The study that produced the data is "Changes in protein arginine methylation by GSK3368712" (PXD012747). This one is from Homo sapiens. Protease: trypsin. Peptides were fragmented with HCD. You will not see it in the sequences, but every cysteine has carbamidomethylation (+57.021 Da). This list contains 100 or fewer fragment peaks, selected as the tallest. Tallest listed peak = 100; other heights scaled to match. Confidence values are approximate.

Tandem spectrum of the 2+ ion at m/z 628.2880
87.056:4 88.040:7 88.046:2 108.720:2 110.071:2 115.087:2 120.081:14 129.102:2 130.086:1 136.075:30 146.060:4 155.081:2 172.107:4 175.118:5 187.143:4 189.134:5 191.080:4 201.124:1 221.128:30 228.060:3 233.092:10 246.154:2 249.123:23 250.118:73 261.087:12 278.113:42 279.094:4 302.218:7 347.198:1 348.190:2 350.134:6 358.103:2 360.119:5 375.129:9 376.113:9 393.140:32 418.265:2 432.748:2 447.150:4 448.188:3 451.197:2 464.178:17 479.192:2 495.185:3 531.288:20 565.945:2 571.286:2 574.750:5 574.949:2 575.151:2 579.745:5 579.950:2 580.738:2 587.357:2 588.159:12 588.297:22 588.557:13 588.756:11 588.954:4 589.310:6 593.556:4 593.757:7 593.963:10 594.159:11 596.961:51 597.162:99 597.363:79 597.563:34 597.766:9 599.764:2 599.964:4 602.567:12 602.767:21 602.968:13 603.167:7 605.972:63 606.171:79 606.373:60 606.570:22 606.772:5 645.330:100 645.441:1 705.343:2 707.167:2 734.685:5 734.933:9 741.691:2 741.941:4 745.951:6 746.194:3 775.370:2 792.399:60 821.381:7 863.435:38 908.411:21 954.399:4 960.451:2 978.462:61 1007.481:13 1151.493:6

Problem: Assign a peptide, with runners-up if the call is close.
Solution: NYDAFGGPSTGR(me)
Conf.: very strong
Other contenders: none

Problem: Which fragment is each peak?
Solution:
mz,ion
645.330,y7
250.118,a2
978.462,y10
792.399,y8
278.113,b2
863.435,y9
393.140,b3
136.075,immonium Y
531.288,y5
464.178,b4
120.081,immonium F
261.087,b2-NH3
375.129,b3-H2O
376.113,b3-NH3
88.040,immonium D
350.134,internal YDA
189.134,y1
172.107,y1-NH3
447.150,b4-NH3
87.056,a1
571.286,y6-NH3
246.154,y2
960.451,y10-H2O
775.370,y8-NH3

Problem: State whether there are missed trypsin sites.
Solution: Zero missed sites.

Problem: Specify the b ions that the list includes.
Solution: b2, b3 and b4.